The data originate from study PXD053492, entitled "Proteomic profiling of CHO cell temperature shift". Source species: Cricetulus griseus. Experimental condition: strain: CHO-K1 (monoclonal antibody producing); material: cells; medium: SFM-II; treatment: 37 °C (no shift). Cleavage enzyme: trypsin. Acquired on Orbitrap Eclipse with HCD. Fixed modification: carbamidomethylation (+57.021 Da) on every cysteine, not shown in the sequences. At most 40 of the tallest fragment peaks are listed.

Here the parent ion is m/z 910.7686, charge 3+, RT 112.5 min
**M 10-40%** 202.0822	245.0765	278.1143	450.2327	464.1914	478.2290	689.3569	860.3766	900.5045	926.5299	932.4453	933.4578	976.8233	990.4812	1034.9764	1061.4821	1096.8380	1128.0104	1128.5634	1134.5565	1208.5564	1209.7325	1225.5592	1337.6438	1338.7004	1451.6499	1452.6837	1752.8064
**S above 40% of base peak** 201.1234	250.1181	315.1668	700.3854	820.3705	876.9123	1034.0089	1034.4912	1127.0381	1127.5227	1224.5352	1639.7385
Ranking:
  SLNYWSNLLGMNIYEQDEEKQR, probable, 90%
PTMs: none | Calculated mass: 2729.2755 Da | Intensity explained: 62% | Organism: Cricetulus griseus | Residues the ladder does not order: S1-L2, G10-M11, Q16-D17, E18-R22
Fragment assignments: 201.1234 (b2), 202.0822 (SN internal), 245.0765 (DE internal), 250.1181 (NY-CO internal), 278.1143 (NY internal), 315.1668 (b3), 450.2327 (a4), 464.1914 (NYW internal), 478.2290 (b4), 689.3569 (y5), 820.3705 (y13^2+), 876.9123 (y14^2+), 932.4453 (y7), 933.4578 (y15^2+), 990.4812 (y16^2+), 1034.0089 (y17^2+), 1061.4821 (y8), 1127.0381 (y18^2+), 1208.5564 (y19^2+), 1224.5352 (y9), 1337.6438 (y10), 1451.6499 (y11), 1639.7385 (y13), 1752.8064 (y14)